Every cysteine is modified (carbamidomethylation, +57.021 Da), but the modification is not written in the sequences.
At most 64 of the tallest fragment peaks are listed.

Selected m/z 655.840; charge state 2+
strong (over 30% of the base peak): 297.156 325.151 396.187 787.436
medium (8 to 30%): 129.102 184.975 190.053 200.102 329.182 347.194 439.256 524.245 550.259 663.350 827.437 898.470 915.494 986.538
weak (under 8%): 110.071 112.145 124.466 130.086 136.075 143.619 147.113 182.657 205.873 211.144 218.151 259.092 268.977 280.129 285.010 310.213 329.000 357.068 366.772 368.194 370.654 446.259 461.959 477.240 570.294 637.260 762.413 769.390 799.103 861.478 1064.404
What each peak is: 129.10 y1-18 | 130.09 y1-17 | 147.11 y1 | 200.10 int AQ | 211.14 int PL | 218.15 y2 | 297.16 a3 | 310.21 int PLV | 325.15 b3 | 329.18 y3-18 | 347.19 y3 | 368.19 a4 | 396.19 b4 | 439.26 int PLVE | 446.26 y4 | 524.25 b5 | 787.44 y7 | 898.47 y8-17 | 915.49 y8 | 986.54 y9
Possible sequences:
  [Gln->pyro-Glu]-QNVAQMPLVEAK, 99%
Monoisotopic mass: 1309.6700 Da
Protein's organism: Homo sapiens
Residues the ladder does not order: Q1-V3, M6-L8

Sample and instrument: Source organism: Homo sapiens. Note that fragmentation was by HCD.